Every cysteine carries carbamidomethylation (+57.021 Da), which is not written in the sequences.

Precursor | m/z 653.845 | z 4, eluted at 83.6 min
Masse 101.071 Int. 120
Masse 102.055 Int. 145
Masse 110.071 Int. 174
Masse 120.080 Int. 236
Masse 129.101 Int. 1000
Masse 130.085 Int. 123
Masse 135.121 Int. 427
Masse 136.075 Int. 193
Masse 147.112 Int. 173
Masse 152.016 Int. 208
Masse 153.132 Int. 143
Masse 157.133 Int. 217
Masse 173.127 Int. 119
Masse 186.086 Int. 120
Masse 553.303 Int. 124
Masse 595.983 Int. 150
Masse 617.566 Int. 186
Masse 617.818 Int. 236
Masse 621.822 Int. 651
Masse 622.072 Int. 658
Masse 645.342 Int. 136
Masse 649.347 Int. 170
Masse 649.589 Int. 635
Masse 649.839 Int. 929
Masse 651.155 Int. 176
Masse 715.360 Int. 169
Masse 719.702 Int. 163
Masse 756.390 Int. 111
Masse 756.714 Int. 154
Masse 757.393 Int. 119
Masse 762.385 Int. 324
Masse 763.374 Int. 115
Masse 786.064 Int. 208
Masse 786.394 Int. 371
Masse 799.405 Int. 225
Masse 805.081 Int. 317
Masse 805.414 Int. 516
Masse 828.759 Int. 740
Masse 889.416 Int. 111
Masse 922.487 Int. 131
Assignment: KAQQELEEQTRRALELEQERK [high]
Theoretical neutral mass: 2611.3678 Da; Matched intensity: 61%; Bonds covered: 6 of 20
Annotation: 147.112 y1; 595.983 y14³⁺; 719.702 y17³⁺; 762.385 y18³⁺; 805.081 y19³⁺; 828.759 y20³⁺; 621.822 y20⁴⁺; 129.101 y1-H2O; 130.085 y1-NH3; 649.347 parent-H2O⁴⁺; 649.589 parent-NH3⁴⁺; 101.071 imm(Q); 102.055 imm(E); 622.072 y20⁴⁺ 13C; 649.839 parent-NH3⁴⁺ 13C; 805.414 y19³⁺ 13C

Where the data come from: The sample comes from Homo sapiens. Enzyme used for proteolysis: trypsin. How were the ions fragmented? By HCD.